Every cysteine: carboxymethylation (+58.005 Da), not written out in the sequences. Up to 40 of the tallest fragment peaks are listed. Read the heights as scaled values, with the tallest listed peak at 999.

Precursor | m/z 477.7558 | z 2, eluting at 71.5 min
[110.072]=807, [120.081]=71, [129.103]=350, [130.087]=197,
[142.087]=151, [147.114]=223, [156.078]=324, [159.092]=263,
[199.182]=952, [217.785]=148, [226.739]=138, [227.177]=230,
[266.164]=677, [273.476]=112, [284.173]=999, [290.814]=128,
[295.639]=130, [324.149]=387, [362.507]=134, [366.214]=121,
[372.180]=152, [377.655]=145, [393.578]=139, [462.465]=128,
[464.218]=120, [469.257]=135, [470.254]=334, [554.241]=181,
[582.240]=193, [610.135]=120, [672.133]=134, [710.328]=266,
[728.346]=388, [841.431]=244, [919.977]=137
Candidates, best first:
1. ILEEWHK - 0.99
Mods: none
Chemical formula: C45H67N11O12
Calculated monoisotopic mass: 953.4971 Da
Matched intensity: 69%
Backbone bonds with an ion: 5 of 6
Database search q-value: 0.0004
Taxon: Homo sapiens
Precursor neutral mass: 953.497 Da
Residues whose order the peaks leave open: none
Identified fragments: {"110.072": "imm H", "129.103": "y1-H2O", "130.087": "y1-NH3", "147.114": "y1", "159.092": "imm W", "199.182": "a2", "227.177": "b2", "266.164": "y2-H2O", "284.173": "y2", "324.149": "internal-WH", "372.180": "internal-LEE", "470.254": "y3", "710.328": "y5-H2O", "728.346": "y5", "841.431": "y6"}

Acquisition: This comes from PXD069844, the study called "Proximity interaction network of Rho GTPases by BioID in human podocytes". Species of origin: Homo sapiens. Experimental condition: material: immortalized podocytes, streptavidin pulldown; treatment: BioID bait Cdc42; genotype: nucleotide-free mutant. Digested with trypsin. Instrument: Orbitrap Fusion.